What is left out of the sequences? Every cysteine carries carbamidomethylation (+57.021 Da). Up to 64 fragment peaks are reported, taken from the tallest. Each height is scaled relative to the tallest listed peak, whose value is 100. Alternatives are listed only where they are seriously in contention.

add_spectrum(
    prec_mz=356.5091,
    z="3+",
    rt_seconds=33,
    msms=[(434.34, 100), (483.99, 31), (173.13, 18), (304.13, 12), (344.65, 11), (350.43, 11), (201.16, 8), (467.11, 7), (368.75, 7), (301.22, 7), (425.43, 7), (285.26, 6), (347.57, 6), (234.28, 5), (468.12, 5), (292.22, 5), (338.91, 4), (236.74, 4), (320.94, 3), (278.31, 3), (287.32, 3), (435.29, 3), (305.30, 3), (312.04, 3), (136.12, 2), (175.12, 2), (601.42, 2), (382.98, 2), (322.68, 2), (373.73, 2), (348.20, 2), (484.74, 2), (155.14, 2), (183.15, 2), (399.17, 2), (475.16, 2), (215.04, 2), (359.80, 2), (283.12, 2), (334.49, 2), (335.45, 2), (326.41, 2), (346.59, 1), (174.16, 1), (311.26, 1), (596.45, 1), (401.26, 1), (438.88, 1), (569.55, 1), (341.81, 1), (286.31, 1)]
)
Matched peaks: 175.12 = y1 +R, 304.13 = y2 +E, 467.11 = y3 +Y, 434.34 = y6 2+ +RDE, 483.99 = y7 2+ +V, 201.16 = b2 +TV, 236.74 = b4 2+ +RD, 601.42 = b5 +E, 301.22 = b5 2+, 173.13 = a2, 350.43 = parent-H2O 3+, 136.12 = imm Y
Peptide call: TVRDEYER [firm, 99%]
Formula: C44H70N14O17; Calculated mass: 1066.5043 Da; Precursor error: +1.1 ppm; Share of listed intensity explained: 65%; Protein: Kinteoplast poly(A) polymerase complex 1 subunit (Tb11.01.7510, Q381K1); Location: 143-150; Organism: Trypanosoma brucei; Measured neutral mass: 1066.505 Da; Order not shown by the fragments: R3-D4

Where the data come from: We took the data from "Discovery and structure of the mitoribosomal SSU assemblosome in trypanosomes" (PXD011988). Sample: Trypanosoma brucei brucei TREU927. Sample conditions: strain: TREU927; material: affinity-purified mitoribosomal small subunit assembly intermediate. Proteolytic enzyme: trypsin. The mass spectrometer was LTQ Orbitrap Elite. Low-resolution MS/MS; allow 0.5 m/z on fragment masses.